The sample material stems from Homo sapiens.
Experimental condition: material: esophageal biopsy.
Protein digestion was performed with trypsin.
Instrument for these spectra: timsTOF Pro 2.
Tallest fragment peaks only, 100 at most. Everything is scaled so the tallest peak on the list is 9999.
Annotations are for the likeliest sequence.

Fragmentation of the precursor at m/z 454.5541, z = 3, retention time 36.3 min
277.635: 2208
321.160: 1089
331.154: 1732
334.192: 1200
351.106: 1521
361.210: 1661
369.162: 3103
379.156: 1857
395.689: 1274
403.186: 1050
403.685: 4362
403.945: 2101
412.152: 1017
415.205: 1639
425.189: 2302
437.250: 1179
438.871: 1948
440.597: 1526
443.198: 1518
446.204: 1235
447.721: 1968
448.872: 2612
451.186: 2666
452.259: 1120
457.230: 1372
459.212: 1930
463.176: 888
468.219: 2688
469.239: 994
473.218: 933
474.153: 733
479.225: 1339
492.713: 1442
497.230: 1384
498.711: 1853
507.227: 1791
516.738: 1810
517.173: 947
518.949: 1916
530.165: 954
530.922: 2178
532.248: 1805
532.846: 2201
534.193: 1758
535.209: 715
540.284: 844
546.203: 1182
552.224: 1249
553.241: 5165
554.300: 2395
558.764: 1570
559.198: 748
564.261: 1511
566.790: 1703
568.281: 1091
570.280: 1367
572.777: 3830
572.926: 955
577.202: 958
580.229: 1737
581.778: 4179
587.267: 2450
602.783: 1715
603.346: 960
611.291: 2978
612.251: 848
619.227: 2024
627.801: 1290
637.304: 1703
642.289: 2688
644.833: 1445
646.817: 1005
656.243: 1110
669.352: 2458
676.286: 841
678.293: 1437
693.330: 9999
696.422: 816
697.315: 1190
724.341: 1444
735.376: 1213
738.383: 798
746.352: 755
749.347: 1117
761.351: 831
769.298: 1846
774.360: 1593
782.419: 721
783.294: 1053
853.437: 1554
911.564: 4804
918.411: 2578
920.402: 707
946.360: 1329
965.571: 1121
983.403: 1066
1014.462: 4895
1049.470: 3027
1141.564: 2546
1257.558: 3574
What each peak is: y5 at 570.280 | y6 +V at 669.352 | y7 +L at 782.419 | y8^2 +E(al) at 468.219 | y9 +N at 1049.470 | y10^2 +L at 581.778 | b5 at 580.229 | y5-NH3 at 553.241 | y8-NH3 at 918.411 | y8-H2O^2 at 459.212 | y10-H2O^2 at 572.777 | y11-NH3^2 at 637.304 | b6-NH3 at 676.286 | b7-H2O at 774.360 | parent-NH3^3 at 448.872
Peptide: AQLNELVNSHGR with an aluminium ion in place of three protons (+23.958 Da); the site is not settled - 90%
Protein: Envoplakin (EVPL, Q92817); Residues: 1275-1286; Taxon: Homo sapiens